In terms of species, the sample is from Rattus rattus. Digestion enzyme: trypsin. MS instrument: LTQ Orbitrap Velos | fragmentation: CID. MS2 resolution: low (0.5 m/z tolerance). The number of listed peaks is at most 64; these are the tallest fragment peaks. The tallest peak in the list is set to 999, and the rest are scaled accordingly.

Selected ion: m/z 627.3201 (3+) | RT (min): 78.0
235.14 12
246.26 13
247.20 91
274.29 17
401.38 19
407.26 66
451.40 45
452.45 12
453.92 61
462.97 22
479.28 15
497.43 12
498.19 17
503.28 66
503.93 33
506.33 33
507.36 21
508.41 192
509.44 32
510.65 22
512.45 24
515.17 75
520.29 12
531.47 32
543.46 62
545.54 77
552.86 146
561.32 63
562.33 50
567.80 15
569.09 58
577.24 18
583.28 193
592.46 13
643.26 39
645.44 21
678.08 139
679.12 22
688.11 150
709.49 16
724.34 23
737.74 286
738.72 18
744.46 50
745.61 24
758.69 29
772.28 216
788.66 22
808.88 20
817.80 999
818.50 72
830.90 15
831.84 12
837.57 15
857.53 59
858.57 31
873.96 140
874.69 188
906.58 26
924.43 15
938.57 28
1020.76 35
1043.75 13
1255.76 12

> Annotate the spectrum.
- 247.20: y_2
- 407.26: y_3
- 506.33: y_4
- 512.45: b_7^2+
- 569.09: b_8^2+
- 643.26: y_5
- 688.11: b_10^2+
- 709.49: b_4
- 737.74: b_11^2+
- 744.46: y_6
- 745.61: y_6 isotope
- 817.80: b_12^2+
- 857.53: y_7
- 858.57: y_7 isotope
- 873.96: b_13^2+
- 906.58: b_6-H2O
- 938.57: y_8-H2O

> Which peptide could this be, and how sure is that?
{"(+304.21)-DAAFQSVLTHVC(+57.02)LD": "99%"}

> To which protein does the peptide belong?
Outer mitochondrial transmembrane helix translocase (Atad1, Q505J9, Rattus norvegicus), residues 348 to 361.

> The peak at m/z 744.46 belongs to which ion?
The signal at m/z 744.46 is annotated y_6: the last 6 residues (THVCLD), charge 1+.

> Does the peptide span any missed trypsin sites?
No.

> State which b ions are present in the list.
b4, b7, b8, b10, b11, b12 and b13.